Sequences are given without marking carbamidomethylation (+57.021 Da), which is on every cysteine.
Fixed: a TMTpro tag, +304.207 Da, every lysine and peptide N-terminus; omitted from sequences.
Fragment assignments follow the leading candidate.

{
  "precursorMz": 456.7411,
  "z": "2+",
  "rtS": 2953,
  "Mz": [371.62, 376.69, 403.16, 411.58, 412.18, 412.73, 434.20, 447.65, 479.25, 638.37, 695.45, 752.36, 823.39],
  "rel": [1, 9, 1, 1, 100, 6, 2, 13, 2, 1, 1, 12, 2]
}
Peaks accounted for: [(638.37, "b3 +EFG"), (752.36, "b5 +GG"), (823.39, "b6 +A"), (447.65, "precursor-H2O++")]
Top hit: EFGGGAA
Conf.: high, 99%
Chemical formula: C34[13C]7H62N8[15N]2O13
Calculated monoisotopic mass: 911.4673 Da
Bonds covered: 3 of 6
Protein: Integration host factor (KY5_1263c, A0A291Q3H5)
Position in protein: 101-107
Residues whose order the peaks leave open: E1-G3

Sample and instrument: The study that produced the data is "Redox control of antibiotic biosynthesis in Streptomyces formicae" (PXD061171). This one is from Streptomyces formicae. Sample details: material: whole-cell biomass; medium: SFM agar; time: 5 days growth. Proteins were digested with trypsin. MS/MS on Orbitrap Eclipse, fragmentation by CID. Fragments were measured at unit resolution, so match them within 0.5 m/z.